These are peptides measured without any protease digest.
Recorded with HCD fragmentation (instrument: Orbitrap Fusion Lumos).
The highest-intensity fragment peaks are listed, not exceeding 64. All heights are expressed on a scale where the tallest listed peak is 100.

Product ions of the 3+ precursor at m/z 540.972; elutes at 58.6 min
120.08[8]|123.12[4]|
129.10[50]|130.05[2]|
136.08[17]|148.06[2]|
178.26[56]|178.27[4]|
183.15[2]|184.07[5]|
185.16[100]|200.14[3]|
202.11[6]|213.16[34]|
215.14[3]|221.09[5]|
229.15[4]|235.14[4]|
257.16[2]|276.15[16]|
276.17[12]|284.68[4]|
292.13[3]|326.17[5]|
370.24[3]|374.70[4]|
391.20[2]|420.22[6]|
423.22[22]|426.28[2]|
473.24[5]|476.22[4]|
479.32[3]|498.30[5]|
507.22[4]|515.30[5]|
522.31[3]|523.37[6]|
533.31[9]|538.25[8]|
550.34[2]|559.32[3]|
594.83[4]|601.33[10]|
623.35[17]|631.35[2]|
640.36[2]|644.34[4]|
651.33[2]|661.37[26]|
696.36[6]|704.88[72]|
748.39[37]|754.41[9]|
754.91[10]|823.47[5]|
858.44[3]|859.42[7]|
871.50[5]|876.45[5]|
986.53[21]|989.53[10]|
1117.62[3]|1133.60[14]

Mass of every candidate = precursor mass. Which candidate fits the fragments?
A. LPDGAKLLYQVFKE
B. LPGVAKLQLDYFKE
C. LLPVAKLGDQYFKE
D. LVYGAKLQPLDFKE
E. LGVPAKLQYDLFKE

Choice D (LVYGAKLQPLDFKE). Matched b and y ions: 5 for A, 4 for B, 4 for C, 17 for D and 6 for E.

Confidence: very high, 99%
Peaks accounted for:
120.08,immonium F
130.05,y1-18
136.08,immonium Y
148.06,y1
185.16,a2
200.14,internal-AK
213.16,b2
221.09,internal-YG
257.16,internal-GAK
276.15,y2
276.17,internal-FK
292.13,internal-YGA
326.17,y5^2
370.24,internal-KLQ
374.70,y6^2
391.20,internal-DFK
420.22,internal-YGAK
423.22,y3
473.24,internal-PLDF
538.25,y4
559.32,y9^2
594.83,y10^2
601.33,internal-PLDFK
623.35,y11^2
651.33,y5
696.36,y12-17^2
704.88,y12^2
748.39,y6
754.41,y13^2
754.91,y13^2 isotope
858.44,y7-18
859.42,y7-17
876.45,y7
989.53,y8
1117.62,y9